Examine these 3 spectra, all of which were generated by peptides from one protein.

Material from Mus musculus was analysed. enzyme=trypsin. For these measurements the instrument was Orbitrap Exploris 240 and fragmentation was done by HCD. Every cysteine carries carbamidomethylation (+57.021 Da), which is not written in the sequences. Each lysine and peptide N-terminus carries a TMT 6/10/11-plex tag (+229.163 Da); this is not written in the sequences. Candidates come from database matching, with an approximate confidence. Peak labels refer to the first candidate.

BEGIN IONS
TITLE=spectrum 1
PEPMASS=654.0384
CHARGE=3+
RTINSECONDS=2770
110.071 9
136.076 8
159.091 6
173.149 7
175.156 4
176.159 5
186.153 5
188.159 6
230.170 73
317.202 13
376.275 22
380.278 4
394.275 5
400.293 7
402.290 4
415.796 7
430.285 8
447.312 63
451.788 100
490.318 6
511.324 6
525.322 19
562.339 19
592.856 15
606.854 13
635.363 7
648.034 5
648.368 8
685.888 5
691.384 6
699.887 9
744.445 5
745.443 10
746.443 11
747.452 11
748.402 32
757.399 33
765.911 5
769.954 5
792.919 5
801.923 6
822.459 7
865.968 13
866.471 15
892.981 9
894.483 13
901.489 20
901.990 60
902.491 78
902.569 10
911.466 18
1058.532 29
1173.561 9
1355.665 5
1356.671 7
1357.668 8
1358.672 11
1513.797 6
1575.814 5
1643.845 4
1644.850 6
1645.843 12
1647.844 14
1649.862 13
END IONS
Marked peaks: 376.275 = y1 | 447.312 = y2 | 562.339 = y3 | 691.384 = y4 | 748.402 = y5 | 911.466 = y6 | 1058.532 = y7 | 1173.561 = y8 | 765.911 = y9^2+ | 822.459 = y10^2+ | 317.202 = b1 | 430.285 = b2 | 394.275 = b3^2+ | 902.569 = b4 | 451.788 = b4^2+ | 525.322 = b5^2+ | 606.854 = b6^2+ | 635.363 = b7^2+ | 699.887 = b8^2+ | 1513.797 = b9 | 757.399 = b9^2+ | 792.919 = b10^2+ | 402.290 = a2 | 648.034 = p-H2O^3+ | 648.368 = p-NH3^3+ | 136.076 = imm(Y) | 230.170 = cleaved tag
Leading candidate: SLKDFYGEDAK
Confidence: 99%

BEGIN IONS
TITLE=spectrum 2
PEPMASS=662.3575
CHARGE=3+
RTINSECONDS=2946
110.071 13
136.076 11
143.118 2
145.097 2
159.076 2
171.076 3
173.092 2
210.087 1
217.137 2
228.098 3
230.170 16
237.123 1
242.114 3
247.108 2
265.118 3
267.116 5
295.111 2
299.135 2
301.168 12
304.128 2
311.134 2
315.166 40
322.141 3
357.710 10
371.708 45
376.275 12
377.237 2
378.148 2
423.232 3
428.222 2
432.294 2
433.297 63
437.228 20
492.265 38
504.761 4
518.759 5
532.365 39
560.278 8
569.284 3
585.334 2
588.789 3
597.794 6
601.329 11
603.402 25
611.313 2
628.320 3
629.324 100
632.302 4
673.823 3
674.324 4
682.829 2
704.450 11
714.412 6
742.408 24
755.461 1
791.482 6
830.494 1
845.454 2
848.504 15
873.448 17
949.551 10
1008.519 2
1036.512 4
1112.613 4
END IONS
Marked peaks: 376.275 = y1 | 433.297 = y2 | 532.365 = y3 | 603.402 = y4 | 704.450 = y5 | 791.482 = y6 | 848.504 = y7 | 949.551 = y8 | 1112.613 = y9 | 377.237 = b1 | 492.265 = b2 | 629.324 = b3 | 315.166 = b3^2+ | 742.408 = b4 | 371.708 = b4^2+ | 873.448 = b5 | 437.228 = b5^2+ | 1036.512 = b6 | 518.759 = b6^2+ | 569.284 = b7^2+ | 597.794 = b8^2+ | 830.494 = y7-H2O | 611.313 = b3-H2O | 428.222 = b5-H2O^2+ | 560.278 = b7-H2O^2+ | 588.789 = b8-H2O^2+ | 632.302 = b9-H2O^2+ | 682.829 = b10-H2O^2+ | 601.329 = a3 | 714.412 = a4 | 845.454 = a5 | 1008.519 = a6 | 145.097 = internal-TA-CO | 159.076 = internal-TG | 173.092 = internal-TA | 237.123 = internal-YT-CO | 247.108 = internal-YT-H2O | 265.118 = internal-YT | 267.116 = internal-MY-CO | 295.111 = internal-MY | 304.128 = internal-YTG-H2O | 322.141 = internal-YTG | 110.071 = imm(H) | 136.076 = imm(Y) | 230.170 = cleaved tag
Leading candidate: FDHIMYTGSTAVGK
Confidence: 99%

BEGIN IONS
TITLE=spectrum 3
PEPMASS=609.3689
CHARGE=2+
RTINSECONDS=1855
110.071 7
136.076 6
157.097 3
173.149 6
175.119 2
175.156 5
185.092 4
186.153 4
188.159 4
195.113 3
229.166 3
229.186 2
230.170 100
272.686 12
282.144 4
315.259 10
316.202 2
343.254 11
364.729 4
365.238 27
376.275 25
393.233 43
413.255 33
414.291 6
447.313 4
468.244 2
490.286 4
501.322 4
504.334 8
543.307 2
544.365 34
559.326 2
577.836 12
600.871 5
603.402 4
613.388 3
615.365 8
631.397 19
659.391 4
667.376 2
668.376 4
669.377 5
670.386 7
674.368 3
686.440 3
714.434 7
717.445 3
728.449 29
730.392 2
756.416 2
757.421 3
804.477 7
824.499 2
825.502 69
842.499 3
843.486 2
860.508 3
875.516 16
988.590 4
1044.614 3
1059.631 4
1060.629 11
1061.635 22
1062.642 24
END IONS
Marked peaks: 376.275 = y1 | 447.313 = y2 | 544.365 = y3 | 631.397 = y4 | 316.202 = y4^2+ | 728.449 = y5 | 364.729 = y5^2+ | 825.502 = y6 | 413.255 = y6^2+ | 393.233 = b1 | 490.286 = b2 | 674.368 = b4 | 613.388 = y4-H2O | 365.238 = a1 | 157.097 = internal-PS-CO | 185.092 = internal-PS | 195.113 = internal-PP | 282.144 = internal-PPS | 136.076 = imm(Y) | 230.170 = cleaved tag
Leading candidate: YPPSPAK
Confidence: 99%

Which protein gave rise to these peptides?
Aldehyde dehydrogenase, dimeric NADP-preferring (Aldh3a1, P47739).

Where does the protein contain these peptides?
FDHIMYTGSTAVGK (181-194), SLKDFYGEDAK (267-277), YPPSPAK (443-449).

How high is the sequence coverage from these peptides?
They account for 32 of the protein's 453 residues (7%).